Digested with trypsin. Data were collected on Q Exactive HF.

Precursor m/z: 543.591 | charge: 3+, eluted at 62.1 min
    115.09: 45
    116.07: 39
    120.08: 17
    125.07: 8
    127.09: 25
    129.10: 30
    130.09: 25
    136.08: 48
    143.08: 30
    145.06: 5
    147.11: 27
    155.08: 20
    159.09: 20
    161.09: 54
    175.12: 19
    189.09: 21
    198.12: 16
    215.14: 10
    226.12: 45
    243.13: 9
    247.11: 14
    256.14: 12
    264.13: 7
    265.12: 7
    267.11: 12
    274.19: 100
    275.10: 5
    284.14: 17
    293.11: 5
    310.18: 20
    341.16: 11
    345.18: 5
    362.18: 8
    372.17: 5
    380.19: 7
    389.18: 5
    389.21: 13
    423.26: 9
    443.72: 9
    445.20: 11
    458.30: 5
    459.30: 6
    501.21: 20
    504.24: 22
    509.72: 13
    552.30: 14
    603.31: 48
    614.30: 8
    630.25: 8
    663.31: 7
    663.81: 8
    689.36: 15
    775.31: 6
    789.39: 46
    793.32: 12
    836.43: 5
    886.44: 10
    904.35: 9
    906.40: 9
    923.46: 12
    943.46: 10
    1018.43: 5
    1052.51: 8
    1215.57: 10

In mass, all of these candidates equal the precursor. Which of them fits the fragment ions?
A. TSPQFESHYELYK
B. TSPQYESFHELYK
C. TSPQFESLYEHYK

Option: B; peptide: TSPQYESFHELYK. The b and y ion matches total 6 for A, 11 for B and 4 for C.

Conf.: confident
Labelled peaks: imm F = 120.08, y(1)-H2O = 129.10, y(1)-NH3 = 130.09, imm Y = 136.08, y(1) = 147.11, a(2) = 161.09, b(2) = 189.09, y(2) = 310.18, y(5)^2 = 345.18, internal-HEL-H2O = 362.18, internal-SFH = 372.17, internal-HEL = 380.19, internal-PQY = 389.18, y(3) = 423.26, internal-ESFH = 501.21, y(4) = 552.30, y(10)-H2O^2 = 663.31, y(10)-NH3^2 = 663.81, y(5) = 689.36, y(6) = 836.43, y(7) = 923.46, y(8) = 1052.51, y(9) = 1215.57